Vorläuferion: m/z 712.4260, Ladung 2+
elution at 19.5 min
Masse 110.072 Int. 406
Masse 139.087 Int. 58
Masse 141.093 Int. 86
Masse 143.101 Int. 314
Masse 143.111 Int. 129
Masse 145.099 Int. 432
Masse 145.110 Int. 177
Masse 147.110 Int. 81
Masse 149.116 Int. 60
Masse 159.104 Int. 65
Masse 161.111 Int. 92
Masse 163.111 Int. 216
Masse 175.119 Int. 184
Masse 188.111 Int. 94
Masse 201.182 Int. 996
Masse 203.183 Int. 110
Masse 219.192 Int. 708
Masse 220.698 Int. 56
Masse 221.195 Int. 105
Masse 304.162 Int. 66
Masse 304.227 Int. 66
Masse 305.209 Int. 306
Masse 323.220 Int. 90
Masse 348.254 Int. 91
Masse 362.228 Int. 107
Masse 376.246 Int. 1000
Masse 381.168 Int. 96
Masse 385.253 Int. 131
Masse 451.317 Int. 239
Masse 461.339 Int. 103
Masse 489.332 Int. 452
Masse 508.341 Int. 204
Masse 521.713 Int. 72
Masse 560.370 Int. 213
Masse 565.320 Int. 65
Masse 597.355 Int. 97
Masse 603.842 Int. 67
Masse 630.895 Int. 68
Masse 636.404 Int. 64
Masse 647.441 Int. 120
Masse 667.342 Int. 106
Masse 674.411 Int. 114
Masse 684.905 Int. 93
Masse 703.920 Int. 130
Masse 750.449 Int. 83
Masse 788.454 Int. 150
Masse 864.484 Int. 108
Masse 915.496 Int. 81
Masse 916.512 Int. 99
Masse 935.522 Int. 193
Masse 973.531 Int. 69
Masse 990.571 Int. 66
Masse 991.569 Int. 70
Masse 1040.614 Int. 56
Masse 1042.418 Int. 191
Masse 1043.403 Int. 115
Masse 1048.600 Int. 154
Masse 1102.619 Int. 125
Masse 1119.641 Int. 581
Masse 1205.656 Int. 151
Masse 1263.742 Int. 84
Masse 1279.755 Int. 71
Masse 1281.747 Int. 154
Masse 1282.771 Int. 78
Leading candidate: (itraq8)-AIANNQGK(itraq8)
Confidence in the match: 99%
Could also be: none
Formula: C47[13C]14H106N18[15N]2O18 | Precursor mass error: -2.1 ppm | Bonds covered: 7 of 7 | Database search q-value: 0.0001 | Protein's organism: Penaeus vannamei | Observed mass: 1422.837 Da | Peptide ends: one end was not made by the enzyme
Ions assigned:
Masse 110.072 Int. 406 "?"
Masse 139.087 Int. 58 "?"
Masse 141.093 Int. 86 "?"
Masse 143.101 Int. 314 "?"
Masse 143.111 Int. 129 "?"
Masse 145.099 Int. 432 "?"
Masse 145.110 Int. 177 "?"
Masse 147.110 Int. 81 "?"
Masse 149.116 Int. 60 "?"
Masse 159.104 Int. 65 "?"
Masse 161.111 Int. 92 "?"
Masse 163.111 Int. 216 "?"
Masse 175.119 Int. 184 "?"
Masse 188.111 Int. 94 "?"
Masse 201.182 Int. 996 "?"
Masse 203.183 Int. 110 "?"
Masse 219.192 Int. 708 "?"
Masse 220.698 Int. 56 "?"
Masse 221.195 Int. 105 "?"
Masse 304.162 Int. 66 "?"
Masse 304.227 Int. 66 "?"
Masse 305.209 Int. 306 "whole tag"
Masse 323.220 Int. 90 "?"
Masse 348.254 Int. 91 "a1"
Masse 362.228 Int. 107 "?"
Masse 376.246 Int. 1000 "b1"
Masse 381.168 Int. 96 "?"
Masse 385.253 Int. 131 "?"
Masse 451.317 Int. 239 "y1"
Masse 461.339 Int. 103 "a2"
Masse 489.332 Int. 452 "b2"
Masse 508.341 Int. 204 "y2"
Masse 521.713 Int. 72 "?"
Masse 560.370 Int. 213 "b3"
Masse 565.320 Int. 65 "?"
Masse 597.355 Int. 97 "?"
Masse 603.842 Int. 67 "?"
Masse 630.895 Int. 68 "?"
Masse 636.404 Int. 64 "y3"
Masse 647.441 Int. 120 "?"
Masse 667.342 Int. 106 "?"
Masse 674.411 Int. 114 "b4"
Masse 684.905 Int. 93 "?"
Masse 703.920 Int. 130 "parent-NH3++"
Masse 750.449 Int. 83 "y4"
Masse 788.454 Int. 150 "b5"
Masse 864.484 Int. 108 "y5"
Masse 915.496 Int. 81 "?"
Masse 916.512 Int. 99 "b6"
Masse 935.522 Int. 193 "y6"
Masse 973.531 Int. 69 "b7"
Masse 990.571 Int. 66 "?"
Masse 991.569 Int. 70 "?"
Masse 1040.614 Int. 56 "?"
Masse 1042.418 Int. 191 "?"
Masse 1043.403 Int. 115 "?"
Masse 1048.600 Int. 154 "y7"
Masse 1102.619 Int. 125 "?"
Masse 1119.641 Int. 581 "?"
Masse 1205.656 Int. 151 "?"
Masse 1263.742 Int. 84 "?"
Masse 1279.755 Int. 71 "?"
Masse 1281.747 Int. 154 "?"
Masse 1282.771 Int. 78 "?"

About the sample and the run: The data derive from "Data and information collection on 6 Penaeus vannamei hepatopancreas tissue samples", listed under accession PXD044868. This one is from Penaeus vannamei. The sample: material: hepatopancreas; treatment: white spot syndrome virus infection; time: 12 h post infection. The protease here was trypsin. Mass spectrometer used: Q Exactive HF.